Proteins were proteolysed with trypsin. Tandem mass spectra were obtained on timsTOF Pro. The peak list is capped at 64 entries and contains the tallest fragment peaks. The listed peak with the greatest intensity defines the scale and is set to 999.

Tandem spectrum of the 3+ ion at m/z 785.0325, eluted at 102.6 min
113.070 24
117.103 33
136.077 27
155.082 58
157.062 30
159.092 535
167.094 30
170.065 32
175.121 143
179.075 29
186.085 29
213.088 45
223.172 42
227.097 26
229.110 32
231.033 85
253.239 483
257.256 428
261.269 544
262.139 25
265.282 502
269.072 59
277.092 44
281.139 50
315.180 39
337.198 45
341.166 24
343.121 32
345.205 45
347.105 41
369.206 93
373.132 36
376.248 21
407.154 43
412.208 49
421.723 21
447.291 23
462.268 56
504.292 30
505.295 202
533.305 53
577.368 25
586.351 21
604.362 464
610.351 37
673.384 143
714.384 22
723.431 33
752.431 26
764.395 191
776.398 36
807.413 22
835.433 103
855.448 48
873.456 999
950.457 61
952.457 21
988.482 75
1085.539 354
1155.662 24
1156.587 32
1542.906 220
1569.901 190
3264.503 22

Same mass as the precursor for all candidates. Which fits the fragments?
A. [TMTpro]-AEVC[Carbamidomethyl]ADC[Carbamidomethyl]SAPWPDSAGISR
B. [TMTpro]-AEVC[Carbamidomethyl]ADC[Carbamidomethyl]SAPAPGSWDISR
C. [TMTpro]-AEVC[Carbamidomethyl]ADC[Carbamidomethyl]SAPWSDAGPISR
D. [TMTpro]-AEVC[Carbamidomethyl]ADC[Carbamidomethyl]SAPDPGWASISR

Candidate D, [TMTpro]-AEVC[Carbamidomethyl]ADC[Carbamidomethyl]SAPDPGWASISR. Looking at matched b and y ions, we get 10 for A, 10 for B, 10 for C and 14 for D.

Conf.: 0.99
Assignments:
- y1, 175.12
- y4, 462.27
- y5, 533.31
- y7, 776.40
- y8, 873.46
- y9, 988.48
- y10, 1085.54
- y11, 1156.59
- b1, 376.25
- b2, 505.30
- b3, 604.36
- b4, 764.40
- b5, 835.43
- b6, 950.46
- y8-H2O, 855.45
- b3-H2O, 586.35
- int PG, 155.08
- int PD, 213.09
- int C[Carbamidomethyl]AD, 347.11
- W immonium, 159.09